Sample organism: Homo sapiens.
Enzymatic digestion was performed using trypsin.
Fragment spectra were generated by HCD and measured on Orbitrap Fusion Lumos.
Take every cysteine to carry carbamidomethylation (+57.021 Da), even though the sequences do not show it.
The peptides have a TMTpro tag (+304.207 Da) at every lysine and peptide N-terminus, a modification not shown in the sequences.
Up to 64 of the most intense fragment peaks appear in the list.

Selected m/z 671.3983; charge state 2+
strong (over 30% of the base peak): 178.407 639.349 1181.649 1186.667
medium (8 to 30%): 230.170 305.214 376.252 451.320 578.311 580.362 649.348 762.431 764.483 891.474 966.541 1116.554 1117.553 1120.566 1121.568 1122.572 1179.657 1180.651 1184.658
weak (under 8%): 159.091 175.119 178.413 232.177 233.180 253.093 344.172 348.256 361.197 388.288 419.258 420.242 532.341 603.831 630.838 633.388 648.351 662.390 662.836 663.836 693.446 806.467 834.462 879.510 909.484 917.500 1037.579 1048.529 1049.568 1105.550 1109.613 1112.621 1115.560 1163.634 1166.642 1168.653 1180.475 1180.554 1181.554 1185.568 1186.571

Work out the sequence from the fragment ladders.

Precursor: m/z 671.3983; charge: 2+; neutral mass: 1340.782 Da.

The y series is read from the C-terminus and starts from water plus a proton (19.018):
y1 451.320: +432.302 = K(+304.21)
y2 580.362: +129.042 = E
y3 693.446: +113.084 = L/I
y4 764.483: +71.037 = A
y5 879.510: +115.027 = D
y6 966.541: +87.031 = S
MH+ minus the last y ion: 375.25 = A with the terminal +304.21

Series: b; read from: N-terminus; start: a proton (1.007):
b1 376.252: +375.245 = A with the terminal +304.21
b3 578.311: +202.059 = possibly A + M, or D + S (order not shown)
b4 649.348: +71.037 = A
b5 762.431: +113.083 = L/I
b6 891.474: +129.043 = E
Gap from the last b ion to MH+ - H2O: 432.30 = K(+304.21)

ASDALEK is the matched peptide, and its calculated mass is 1340.780 Da. Telling L from I takes more than these masses.

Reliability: 99%
Annotation:
* 891.474 = b6+
* 451.320 = y1+
* 578.311 = b3+
* 764.483 = y4+
* 376.252 = b1+
* 649.348 = b4+
* 580.362 = y2+
* 762.431 = b5+
* 305.214 = cleaved tag
* 966.541 = y6+
* 662.390 = precursor-H2O++
* 693.446 = y3+
* 879.510 = y5+
* 348.256 = a1+